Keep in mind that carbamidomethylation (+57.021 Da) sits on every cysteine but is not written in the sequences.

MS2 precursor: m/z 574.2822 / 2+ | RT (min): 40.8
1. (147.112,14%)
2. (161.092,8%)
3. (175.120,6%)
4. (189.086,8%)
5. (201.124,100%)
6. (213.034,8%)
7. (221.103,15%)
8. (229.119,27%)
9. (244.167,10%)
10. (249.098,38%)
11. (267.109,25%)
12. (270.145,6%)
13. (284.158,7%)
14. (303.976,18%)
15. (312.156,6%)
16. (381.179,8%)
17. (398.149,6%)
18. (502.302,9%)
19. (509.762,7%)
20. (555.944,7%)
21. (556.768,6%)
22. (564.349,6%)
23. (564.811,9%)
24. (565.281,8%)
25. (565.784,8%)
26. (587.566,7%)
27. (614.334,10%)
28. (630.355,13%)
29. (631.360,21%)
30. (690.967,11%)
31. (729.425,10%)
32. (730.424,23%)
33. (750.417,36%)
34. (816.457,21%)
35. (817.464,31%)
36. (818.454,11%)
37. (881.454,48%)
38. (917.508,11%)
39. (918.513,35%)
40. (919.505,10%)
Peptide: EHMGEILYR, probability 99%
Chemical formula: C50H78N14O15S
Monoisotopic mass: 1146.5492 Da
Precursor mass error: +0.6 ppm
Share of listed intensity explained: 28%
Backbone bonds with an ion: 5 of 8
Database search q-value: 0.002
Measured neutral mass: 1146.550 Da
Residues the ladder does not order: G4-E5, I6-Y8
Labelled peaks:
- y1, 175.12
- b2-H2O, 249.10
- b2, 267.11
- b3, 398.15
- y8++, 509.76
- y4, 564.35
- precursor-H2O++, 565.28
- precursor-H2O++ isotope, 565.78
- y6, 750.42
- y7, 881.45

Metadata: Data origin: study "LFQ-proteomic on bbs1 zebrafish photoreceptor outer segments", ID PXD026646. This sample is of Danio rerio origin. Study of the role of Bbs1/BBSome in zebrafish photoreceptor outer segment protein composition. Outer segments were mechanically isolated and sucrose-gradient enriched from adult (5 month) zygotic bbs1 mutants and wild-type sibling controls (4 pooled samples each) and analysed by label-free quantitative proteomics. The proteins underwent trypsin digestion. Note that the data were acquired on Q Exactive HF with HCD fragmentation.